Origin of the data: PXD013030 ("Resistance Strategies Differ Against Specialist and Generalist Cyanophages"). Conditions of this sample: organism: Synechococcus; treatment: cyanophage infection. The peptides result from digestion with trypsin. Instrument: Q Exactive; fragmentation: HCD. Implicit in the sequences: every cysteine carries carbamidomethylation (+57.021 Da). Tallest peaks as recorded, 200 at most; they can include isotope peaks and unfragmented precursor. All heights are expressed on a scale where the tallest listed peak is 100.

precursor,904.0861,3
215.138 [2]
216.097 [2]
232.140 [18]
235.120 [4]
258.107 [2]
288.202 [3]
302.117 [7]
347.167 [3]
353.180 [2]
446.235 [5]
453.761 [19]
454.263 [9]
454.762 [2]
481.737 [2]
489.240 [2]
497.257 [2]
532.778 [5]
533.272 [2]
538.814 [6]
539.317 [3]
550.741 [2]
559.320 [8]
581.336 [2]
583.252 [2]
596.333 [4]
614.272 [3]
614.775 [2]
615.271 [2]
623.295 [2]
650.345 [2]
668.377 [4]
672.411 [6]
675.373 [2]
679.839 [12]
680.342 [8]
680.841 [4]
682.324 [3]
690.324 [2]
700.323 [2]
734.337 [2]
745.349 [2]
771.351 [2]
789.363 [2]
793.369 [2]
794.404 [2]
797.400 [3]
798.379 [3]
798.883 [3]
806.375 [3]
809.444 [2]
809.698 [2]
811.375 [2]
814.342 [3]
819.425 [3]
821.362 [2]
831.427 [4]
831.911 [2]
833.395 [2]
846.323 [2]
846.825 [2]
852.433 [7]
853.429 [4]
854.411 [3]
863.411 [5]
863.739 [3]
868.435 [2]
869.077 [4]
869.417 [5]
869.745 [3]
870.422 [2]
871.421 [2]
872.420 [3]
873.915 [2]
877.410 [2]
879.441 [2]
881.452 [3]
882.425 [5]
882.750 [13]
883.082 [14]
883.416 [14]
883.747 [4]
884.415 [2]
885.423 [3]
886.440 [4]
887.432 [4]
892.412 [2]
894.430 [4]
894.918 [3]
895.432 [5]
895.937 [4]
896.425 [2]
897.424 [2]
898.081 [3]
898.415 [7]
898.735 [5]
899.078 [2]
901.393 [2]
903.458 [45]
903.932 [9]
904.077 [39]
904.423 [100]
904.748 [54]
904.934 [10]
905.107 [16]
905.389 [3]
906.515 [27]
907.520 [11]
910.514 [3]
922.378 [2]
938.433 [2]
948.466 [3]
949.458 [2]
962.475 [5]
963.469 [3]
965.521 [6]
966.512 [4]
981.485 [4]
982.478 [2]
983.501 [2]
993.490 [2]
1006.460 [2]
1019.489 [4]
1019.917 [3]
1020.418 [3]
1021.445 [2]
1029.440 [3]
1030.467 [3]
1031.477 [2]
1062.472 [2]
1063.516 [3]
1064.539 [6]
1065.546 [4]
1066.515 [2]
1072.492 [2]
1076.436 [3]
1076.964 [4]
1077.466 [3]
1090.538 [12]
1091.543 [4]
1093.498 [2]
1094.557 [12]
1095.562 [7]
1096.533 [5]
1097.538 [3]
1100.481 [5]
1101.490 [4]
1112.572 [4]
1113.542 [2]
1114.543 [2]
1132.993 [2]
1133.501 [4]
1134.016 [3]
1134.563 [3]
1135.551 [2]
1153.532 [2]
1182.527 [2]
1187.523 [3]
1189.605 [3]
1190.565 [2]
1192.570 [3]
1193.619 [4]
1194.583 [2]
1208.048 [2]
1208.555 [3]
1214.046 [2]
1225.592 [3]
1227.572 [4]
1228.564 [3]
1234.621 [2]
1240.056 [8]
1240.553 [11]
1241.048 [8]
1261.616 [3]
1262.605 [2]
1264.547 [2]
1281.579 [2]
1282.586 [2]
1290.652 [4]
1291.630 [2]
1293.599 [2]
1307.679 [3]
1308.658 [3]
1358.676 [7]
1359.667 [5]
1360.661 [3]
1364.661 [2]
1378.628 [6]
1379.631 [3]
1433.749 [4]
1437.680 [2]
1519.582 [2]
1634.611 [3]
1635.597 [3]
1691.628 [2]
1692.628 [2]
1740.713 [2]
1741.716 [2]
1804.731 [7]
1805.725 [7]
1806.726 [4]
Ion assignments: y2 = 232.140, y3 = 347.167, y4 = 446.235, y8^2 = 453.761, y8^2+i = 454.263, y8^2+2i = 454.762, y10^2 = 538.814, y10^2+i = 539.317, b9^2 = 550.741, y5 = 559.320, y11^2 = 596.333, y6 = 672.411, b6 = 814.342, b15^2 = 846.323, b15^2+i = 846.825, parent-CH4SO^3 = 882.750, parent-CH4SO^3+i = 883.082, parent-CH4SO^3+2i = 883.416, parent-CH4SO^3+3i = 883.747, y17-H2O^2 = 896.425, parent-H2O^3 = 898.081, parent-NH3^3 = 898.415, b7 = 901.393, parent^3 = 904.077, y8 = 906.515, y8+i = 907.520, b18^2 = 1019.917, b18^2+i = 1020.418, b8 = 1029.440, y19^2 = 1030.467, a9 = 1072.492, b9 = 1100.481, b9+i = 1101.490, b20^2 = 1132.993, b20^2+i = 1133.501, b21^2 = 1182.527, b10 = 1187.523, b22^2 = 1240.056, b22^2+i = 1240.553, b22^2+2i = 1241.048, b13 = 1519.582, b14 = 1634.611, b15 = 1691.628, b15+i = 1692.628, b16 = 1804.731, b16+i = 1805.725, b16+2i = 1806.726
Possible sequences:
1) ARFEM(+15.99)YSQASCGDDGLPHLIVDGR - confident, 99%
Mods: oxidation on M5
Chemical formula: C114H176N34O39S2
Matched intensity: 31%
Backbone bonds with an ion: 15 of 23
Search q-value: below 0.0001
Observed mass: 2709.236 Da